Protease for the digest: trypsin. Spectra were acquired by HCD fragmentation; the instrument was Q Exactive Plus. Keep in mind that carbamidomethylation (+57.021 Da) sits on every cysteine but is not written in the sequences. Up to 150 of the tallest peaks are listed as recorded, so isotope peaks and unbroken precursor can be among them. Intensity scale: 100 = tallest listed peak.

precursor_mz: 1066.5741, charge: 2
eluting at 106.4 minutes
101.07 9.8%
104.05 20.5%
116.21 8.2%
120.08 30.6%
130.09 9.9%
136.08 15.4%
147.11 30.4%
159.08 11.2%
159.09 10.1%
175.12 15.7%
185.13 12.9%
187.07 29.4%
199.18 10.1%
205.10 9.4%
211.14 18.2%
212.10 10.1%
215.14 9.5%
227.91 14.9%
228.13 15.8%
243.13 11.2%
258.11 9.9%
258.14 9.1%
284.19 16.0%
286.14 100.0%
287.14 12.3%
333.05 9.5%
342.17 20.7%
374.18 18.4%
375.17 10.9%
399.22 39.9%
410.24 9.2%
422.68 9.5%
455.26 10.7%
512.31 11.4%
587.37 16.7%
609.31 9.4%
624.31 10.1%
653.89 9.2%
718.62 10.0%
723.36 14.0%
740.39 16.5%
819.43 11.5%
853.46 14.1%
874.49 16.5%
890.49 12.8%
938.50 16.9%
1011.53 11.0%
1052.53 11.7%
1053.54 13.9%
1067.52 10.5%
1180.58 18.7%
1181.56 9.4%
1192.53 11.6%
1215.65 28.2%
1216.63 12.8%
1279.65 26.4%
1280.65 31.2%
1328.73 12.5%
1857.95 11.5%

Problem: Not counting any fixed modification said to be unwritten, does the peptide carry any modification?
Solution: Yes. Present: oxidation on M14.

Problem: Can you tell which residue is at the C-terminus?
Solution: Lysine, K.

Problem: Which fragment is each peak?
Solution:
ion	m/z
y1 +K	147.11
y5	587.37
y8 +FGM(+15.99)	938.50
y9 +N	1052.53
y10 +Q	1180.58
y11 +V	1279.65
b2 +DA	187.07
b3 +V	286.14
b4 +L	399.22
b5 +L	512.31
b7 +NN	740.39
b8 +I	853.46
y1-NH3	130.09
b6-NH3	609.31
b7-NH3	723.36
a2	159.08
a3	258.14
LN internal	228.13
AVL internal	284.19
LNN internal	342.17
imm Q	101.07
imm M	104.05
imm F	120.08
b3 M+1	287.14
y9 M+1	1053.54
y11 M+1	1280.65

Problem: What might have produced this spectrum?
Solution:
- DAVLLNNIVQNFGM(+15.99)LDLVK - confident

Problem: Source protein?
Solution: Glucocorticoid modulatory element-binding protein 2 (GMEB2, Q9UKD1), residues 277 to 295.

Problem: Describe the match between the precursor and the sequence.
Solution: The computed m/z is 1066.5746; the error is therefore -0.5 ppm.